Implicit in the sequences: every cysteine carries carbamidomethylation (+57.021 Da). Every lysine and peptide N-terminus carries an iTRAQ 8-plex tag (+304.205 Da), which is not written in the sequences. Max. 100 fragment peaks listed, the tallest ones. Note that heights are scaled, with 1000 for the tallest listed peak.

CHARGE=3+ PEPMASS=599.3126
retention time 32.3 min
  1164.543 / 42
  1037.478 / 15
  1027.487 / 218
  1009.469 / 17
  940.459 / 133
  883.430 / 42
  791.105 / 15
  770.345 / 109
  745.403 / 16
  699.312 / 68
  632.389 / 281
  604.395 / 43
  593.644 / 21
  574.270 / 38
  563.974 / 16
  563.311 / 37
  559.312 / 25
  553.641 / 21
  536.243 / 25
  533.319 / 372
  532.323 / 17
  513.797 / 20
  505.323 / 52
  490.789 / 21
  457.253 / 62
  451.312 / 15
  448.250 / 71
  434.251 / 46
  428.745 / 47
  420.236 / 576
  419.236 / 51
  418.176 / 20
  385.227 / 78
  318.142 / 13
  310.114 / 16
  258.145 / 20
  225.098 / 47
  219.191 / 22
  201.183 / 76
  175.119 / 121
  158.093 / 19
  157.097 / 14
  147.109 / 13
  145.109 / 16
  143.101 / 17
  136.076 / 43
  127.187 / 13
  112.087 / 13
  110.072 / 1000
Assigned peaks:
110.072 → imm(H)
112.087 → imm(R-NH3)
136.076 → imm(Y)
158.093 → y1-NH3
175.119 → y1
225.098 → int(HS)
258.145 → int(SGL)
385.227 → b4^2
418.176 → y3-NH3
420.236 → b1
428.745 → b5^2
448.250 → b6-H2O^2
457.253 → b6^2
505.323 → a2
513.797 → b7^2
533.319 → b2
536.243 → y4
574.270 → y10-NH3^2
593.644 → parent-NH3^3
604.395 → a3
632.389 → b3
699.312 → y5
770.345 → y6
883.430 → y7
940.459 → y8
1009.469 → y9-H2O
1027.487 → y9
1164.543 → y10
Rank 1: DIVHSGLAYTMER
Match probability: 0.99
Other contenders: n/a
Modified residues: only the fixed ones
Molecular formula: C71[13C]7H126N21[15N]O24S
Theoretical neutral mass: 1794.9241 Da
Mass error: -4.5 ppm
Bond coverage: 10 of 12
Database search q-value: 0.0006

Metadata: The peptides come from proteins digested with trypsin. The peptides were measured on Q Exactive.